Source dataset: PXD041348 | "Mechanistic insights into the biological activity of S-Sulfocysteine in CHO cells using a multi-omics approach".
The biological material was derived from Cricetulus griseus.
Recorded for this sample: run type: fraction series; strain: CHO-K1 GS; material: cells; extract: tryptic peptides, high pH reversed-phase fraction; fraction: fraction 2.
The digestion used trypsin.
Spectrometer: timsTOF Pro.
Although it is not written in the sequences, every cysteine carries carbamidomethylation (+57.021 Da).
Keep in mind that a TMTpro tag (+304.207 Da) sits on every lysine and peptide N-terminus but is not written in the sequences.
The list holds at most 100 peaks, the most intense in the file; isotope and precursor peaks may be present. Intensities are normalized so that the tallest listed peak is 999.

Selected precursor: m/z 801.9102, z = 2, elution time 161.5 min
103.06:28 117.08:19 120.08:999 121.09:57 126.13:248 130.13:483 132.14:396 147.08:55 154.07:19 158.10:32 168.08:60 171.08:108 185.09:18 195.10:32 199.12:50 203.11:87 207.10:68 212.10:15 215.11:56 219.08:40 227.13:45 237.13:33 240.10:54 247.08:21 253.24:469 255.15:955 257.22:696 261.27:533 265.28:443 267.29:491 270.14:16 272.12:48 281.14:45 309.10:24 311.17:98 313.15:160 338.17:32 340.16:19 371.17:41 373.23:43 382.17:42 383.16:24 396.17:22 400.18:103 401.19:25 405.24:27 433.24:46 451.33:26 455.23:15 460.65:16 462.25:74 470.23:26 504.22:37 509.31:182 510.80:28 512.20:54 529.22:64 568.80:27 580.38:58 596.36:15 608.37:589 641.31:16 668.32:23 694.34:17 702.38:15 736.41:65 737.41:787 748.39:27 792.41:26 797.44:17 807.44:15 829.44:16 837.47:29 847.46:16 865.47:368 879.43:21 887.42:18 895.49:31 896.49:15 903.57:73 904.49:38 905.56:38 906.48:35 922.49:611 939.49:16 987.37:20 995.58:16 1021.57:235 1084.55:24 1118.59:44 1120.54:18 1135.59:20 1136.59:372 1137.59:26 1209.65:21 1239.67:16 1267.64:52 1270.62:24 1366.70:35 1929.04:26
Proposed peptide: FGVEQGVDMVFA
Conf.: 99%
Modified residues: only the fixed ones
Molecular formula: C67[13C]7H112N14[15N]2O21S
Matched intensity: 48%
Bonds covered: 9 of 11
Precursor neutral mass: 1601.806 Da
Specificity: one end was not made by the enzyme
Order taken from the database: F1-G2, F11-A12
Peak assignments: y2 (237.13), b2 (509.31), b3 (608.37), b4 (737.41), b5 (865.47), b6 (922.49), b7 (1021.57), b8 (1136.59), b9 (1267.64), b10 (1366.70), b5-H2O (847.46), b6-H2O (904.49), b8-H2O (1118.59), a3 (580.38), int GVD (272.12), F immonium (120.08), reporter (126.13), reporter (130.13), reporter (132.14), F immonium iso1 (121.09), b8 iso1 (1137.59)